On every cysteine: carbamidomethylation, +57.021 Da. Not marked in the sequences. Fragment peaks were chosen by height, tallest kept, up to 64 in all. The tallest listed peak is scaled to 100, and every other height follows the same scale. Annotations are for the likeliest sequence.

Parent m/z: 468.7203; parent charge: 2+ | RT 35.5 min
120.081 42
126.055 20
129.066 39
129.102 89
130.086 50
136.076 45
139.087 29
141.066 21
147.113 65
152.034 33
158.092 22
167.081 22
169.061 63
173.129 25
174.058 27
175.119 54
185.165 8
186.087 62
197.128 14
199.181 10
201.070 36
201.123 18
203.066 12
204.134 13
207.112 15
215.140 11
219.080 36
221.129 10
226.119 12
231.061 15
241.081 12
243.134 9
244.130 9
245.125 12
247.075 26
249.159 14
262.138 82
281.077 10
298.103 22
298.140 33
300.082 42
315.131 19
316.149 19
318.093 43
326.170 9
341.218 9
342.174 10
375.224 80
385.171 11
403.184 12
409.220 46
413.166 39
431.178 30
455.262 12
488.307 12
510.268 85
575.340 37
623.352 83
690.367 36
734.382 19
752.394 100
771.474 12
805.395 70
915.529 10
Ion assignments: 129.102 [y1-H2O]; 130.086 [y1-NH3]; 147.113 [y1]; 219.080 [a2]; 244.130 [y2-H2O]; 247.075 [b2]; 262.138 [y2]; 298.140 [internal-DSI-H2O]; 300.082 [internal-DDS-H2O]; 316.149 [internal-DSI]; 318.093 [internal-DDS]; 375.224 [y3]; 431.178 [internal-DDSI]; 488.307 [y4]; 575.340 [y5]; 690.367 [y6]; 805.395 [y7]
Ranked matches:
#1 MDDSIIDK: 0.99
Intensity explained: 38% | Bonds covered: 7 of 7 | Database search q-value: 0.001 | Neutral mass: 935.426 Da | Residues whose order the peaks leave open: none

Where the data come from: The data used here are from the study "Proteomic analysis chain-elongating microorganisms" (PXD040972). Sample details: organism: Clostridium kluyveri-dominated enrichment culture; material: cell pellet; medium: mineral medium. Digestion enzyme: trypsin. The mass spectrometer used was Q Exactive, with HCD as the fragmentation method.